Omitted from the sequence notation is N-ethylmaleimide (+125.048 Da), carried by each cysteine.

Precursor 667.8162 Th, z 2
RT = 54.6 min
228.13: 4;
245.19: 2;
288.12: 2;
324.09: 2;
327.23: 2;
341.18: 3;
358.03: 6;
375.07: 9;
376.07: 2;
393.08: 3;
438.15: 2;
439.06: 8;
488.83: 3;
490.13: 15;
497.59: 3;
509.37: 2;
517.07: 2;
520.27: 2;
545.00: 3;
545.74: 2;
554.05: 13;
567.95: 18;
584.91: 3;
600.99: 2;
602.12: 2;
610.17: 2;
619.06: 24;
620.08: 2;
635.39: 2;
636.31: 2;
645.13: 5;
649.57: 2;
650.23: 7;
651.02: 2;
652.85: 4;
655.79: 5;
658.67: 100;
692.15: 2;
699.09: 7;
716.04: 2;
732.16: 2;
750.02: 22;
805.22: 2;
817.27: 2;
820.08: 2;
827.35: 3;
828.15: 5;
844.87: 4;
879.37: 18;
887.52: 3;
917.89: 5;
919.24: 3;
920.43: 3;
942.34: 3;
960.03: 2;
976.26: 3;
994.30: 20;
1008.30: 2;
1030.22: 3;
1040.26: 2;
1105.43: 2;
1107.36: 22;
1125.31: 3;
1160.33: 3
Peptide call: QVLDEMEDSIR
Match confidence: 0.99
PTMs: none; Chemical formula: C54H91N15O22S; Cleavages seen: 9 of 10; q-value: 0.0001; Measured neutral mass: 1333.618 Da
Fragment matches: 658.67 p-H2O++; 619.06 y5; 750.02 y6; 1107.36 y9; 994.30 y8; 879.37 y7; 567.95 b5-NH3; 490.13 y4; 554.05 y9++; 375.07 y3; 439.06 b4-NH3; 699.09 b6-NH3; 358.03 y3-NH3; 828.15 b7-NH3; 228.13 b2; 341.18 b3; 497.59 y8++; 827.35 b7-H2O; 976.26 y8-H2O; 1030.22 b9-NH3; 1160.33 b10; 942.34 b8-H2O; 716.04 b6; 817.27 a7; 288.12 y2; 620.08 y5 M+1; 324.09 b3-NH3; 376.07 y3 M+1

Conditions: For digestion, trypsin was used. The measurements used Orbitrap Fusion Lumos as the mass spectrometer and CID for fragmentation. MS2 resolution: low (0.5 m/z tolerance).